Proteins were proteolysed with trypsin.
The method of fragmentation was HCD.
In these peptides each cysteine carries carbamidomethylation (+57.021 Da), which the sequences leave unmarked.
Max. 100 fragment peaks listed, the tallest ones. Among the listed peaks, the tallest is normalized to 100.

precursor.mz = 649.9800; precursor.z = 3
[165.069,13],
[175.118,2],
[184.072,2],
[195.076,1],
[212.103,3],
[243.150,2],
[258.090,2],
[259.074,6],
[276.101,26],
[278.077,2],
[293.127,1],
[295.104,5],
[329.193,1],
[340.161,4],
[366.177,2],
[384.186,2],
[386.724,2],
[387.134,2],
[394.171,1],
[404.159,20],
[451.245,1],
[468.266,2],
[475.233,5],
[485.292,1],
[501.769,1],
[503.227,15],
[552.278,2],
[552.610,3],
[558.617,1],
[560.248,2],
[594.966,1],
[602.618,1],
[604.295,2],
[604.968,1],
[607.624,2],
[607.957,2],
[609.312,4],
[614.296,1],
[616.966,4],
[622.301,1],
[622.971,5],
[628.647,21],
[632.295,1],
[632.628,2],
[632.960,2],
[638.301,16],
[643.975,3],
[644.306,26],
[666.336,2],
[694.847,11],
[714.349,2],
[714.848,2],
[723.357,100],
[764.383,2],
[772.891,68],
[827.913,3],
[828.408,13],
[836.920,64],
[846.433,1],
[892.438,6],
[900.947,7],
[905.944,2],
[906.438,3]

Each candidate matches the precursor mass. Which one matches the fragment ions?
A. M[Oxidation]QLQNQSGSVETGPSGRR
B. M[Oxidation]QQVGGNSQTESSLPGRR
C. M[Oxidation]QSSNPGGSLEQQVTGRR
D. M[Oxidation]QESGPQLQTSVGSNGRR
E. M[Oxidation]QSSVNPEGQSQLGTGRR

Answer B: M[Oxidation]QQVGGNSQTESSLPGRR. A count of matched b and y ions gives 4 for A, 17 for B, 4 for C, 4 for D and 5 for E.

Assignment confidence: very high, 99%
Assigned peaks:
- y1, 175.12
- y4, 485.29
- y4^2, 243.15
- y7^2, 386.72
- y8^2, 451.25
- y9^2, 501.77
- y11^2, 609.31
- y12^2, 666.34
- y13^2, 694.85
- y14^2, 723.36
- y15^2, 772.89
- y16^2, 836.92
- y17^2, 900.95
- b2, 276.10
- b3, 404.16
- b4, 503.23
- b5, 560.25
- y4-17, 468.27
- y14-18^2, 714.35
- y14-17^2, 714.85
- y15-17^2, 764.38
- y16-18^2, 827.91
- y16-17^2, 828.41
- y17-17^2, 892.44
- b2-64, 212.10
- b2-18, 258.09
- b2-17, 259.07
- b3-64, 340.16
- b3-17, 387.13
- a4, 475.23
- precursor-64^3, 628.65
- precursor-18^3, 643.98
- precursor-17^3, 644.31